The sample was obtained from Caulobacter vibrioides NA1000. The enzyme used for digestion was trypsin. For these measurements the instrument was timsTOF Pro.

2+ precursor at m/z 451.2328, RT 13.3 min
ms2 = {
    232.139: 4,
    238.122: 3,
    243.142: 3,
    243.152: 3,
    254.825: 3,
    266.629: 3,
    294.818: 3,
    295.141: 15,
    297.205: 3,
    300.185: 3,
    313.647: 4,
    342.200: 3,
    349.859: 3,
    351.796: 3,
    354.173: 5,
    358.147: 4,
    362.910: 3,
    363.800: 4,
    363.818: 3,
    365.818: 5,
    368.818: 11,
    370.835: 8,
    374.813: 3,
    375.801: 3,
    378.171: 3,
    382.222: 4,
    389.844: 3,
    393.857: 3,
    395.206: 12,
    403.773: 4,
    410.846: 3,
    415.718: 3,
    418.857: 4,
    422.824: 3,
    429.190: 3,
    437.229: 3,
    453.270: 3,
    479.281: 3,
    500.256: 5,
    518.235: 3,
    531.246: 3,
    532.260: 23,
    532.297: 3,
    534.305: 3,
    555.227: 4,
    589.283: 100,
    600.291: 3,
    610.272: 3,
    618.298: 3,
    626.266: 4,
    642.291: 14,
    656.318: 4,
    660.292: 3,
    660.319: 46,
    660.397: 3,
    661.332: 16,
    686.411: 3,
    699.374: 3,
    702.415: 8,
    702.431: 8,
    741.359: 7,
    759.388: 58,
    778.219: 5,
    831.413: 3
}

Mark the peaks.
mz,ion
589.283,y5
759.388,y7
660.319,y6
532.260,y4
295.141,y5^2
395.206,y3
232.139,y2
358.147,internal-GHY
429.190,internal-AGHY
415.718,y8^2
378.171,y3-NH3

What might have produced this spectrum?
- AAVAGHYGR (prob. 99%)

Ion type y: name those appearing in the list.
y2, y3, y4, y5, y6, y7 and y8.

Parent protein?
Aspartate aminotransferase (CCNA_00775, A0A0H3C4K9), residues 68 to 76.

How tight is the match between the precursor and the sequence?
The calculated m/z comes out at 451.2356, for an error of -6.2 ppm.

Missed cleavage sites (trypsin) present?
No, none.